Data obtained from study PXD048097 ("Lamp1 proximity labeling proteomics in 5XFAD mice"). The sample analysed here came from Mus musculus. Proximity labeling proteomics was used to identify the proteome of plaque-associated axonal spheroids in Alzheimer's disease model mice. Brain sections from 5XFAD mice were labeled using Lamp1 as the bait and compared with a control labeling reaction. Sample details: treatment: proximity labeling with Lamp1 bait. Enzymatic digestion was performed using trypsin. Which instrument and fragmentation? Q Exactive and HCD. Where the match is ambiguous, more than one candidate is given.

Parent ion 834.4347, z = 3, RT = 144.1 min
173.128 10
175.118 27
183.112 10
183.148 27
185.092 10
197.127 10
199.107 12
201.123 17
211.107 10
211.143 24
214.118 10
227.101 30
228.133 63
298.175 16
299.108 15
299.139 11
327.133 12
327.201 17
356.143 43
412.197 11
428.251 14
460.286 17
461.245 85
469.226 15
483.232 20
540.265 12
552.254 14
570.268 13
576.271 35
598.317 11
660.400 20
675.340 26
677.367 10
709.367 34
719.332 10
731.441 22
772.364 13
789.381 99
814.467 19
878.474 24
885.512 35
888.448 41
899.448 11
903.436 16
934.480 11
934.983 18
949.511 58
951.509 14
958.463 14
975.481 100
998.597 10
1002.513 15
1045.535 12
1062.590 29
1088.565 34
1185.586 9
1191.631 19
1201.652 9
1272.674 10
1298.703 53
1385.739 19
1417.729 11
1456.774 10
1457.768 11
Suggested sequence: LNVTSTW(+15.99)NLASPLLSVNVDGTQR
Confidence in the match: moderate
Interpreted peaks: 975.481 [y9] | 789.381 [y7] | 461.245 [y4] | 228.133 [b2] | 1298.703 [y12] | 888.448 [y8] | 576.271 [y5] | 1088.565 [y10] | 183.148 [internal-PL-CO] | 175.118 [y1] | 675.340 [y6] | 211.143 [internal-PL] | 1385.739 [y13] | 934.983 [y17-NH3^2] | 201.123 [internal-VT] | 327.201 [b3] | 298.175 [internal-SPL] | 958.463 [y9-NH3] | 428.251 [b4] | 1045.535 [b9] | 934.480 [y17-H2O^2] | 1457.768 [y14 iso1] | 598.317 [b6-H2O] | 214.118 [internal-NV] | 1456.774 [y14] | 183.112 [internal-VT-H2O] | 173.128 [internal-VT-CO] | 185.092 [internal-SP] | 211.107 [b2-NH3] | 1185.586 [b11-H2O] | 1201.652 [y11]